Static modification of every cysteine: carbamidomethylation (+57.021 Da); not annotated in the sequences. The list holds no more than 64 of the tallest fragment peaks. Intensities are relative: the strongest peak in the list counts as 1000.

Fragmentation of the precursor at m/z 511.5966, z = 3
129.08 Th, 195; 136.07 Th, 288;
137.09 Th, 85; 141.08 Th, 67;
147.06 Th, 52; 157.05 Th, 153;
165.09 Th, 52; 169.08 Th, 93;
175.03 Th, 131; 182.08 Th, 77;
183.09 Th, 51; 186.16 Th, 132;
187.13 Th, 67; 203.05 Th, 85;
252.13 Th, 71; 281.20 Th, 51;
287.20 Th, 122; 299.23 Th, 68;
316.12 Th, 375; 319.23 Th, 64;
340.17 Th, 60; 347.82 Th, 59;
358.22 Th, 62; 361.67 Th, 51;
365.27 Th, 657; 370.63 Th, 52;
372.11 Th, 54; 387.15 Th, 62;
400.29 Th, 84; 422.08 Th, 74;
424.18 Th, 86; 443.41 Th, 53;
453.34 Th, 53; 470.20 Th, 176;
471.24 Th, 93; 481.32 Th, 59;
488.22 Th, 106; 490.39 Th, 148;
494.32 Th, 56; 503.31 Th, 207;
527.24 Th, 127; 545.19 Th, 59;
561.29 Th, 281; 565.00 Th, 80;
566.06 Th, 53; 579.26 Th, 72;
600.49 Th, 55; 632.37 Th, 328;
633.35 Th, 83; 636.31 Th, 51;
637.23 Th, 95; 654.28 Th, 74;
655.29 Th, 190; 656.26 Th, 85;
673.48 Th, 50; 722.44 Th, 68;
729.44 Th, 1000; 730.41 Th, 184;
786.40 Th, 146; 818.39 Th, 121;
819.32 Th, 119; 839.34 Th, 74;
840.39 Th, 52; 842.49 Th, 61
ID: EGM[Oxidation]ATGKIPAGNATAK (firm)
Modified residues: oxidation on M3
Formula: C63H109N19O23S
Calculated monoisotopic mass: 1531.7664 Da
Error: +1.0 ppm
Share of listed intensity explained: 48%
Cleavages seen: 8 of 15
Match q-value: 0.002
Protein match: Tetratricopeptide repeat family protein (N4G62_09390, A0ABU5LQM0)
Location: 304-319
Observed mass: 1531.768 Da
Order not fixed by the main ion series: E1-M3, T5-K7, G11-A13, T14-A15
What each peak is:
  729.44 y8
  365.27 y8^2+
  316.12 b3-H2O
  632.37 y7
  561.29 y6
  129.08 y1-H2O
  730.41 y8 iso1
  786.40 b8-H2O
  488.22 b5-H2O
  169.08 b2-H2O
  633.35 y7 iso1
  565.00 y12^2+
  319.23 y3
  387.15 b4-H2O
  842.49 y9
  545.19 b6-H2O
  600.49 y13^2+
  147.06 y1

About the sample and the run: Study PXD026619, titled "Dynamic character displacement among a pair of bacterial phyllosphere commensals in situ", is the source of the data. The study covers Rhizobium sp. Leaf68 and Sphingomonas sp. Leaf257. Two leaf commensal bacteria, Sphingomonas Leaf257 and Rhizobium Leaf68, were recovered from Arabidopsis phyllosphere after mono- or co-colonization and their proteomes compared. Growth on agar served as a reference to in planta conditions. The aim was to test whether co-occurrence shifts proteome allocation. Proteins were digested with trypsin. Acquisition details: instrument Orbitrap Fusion, fragmentation HCD. Fragment masses are of low resolution, good to about 0.5 m/z.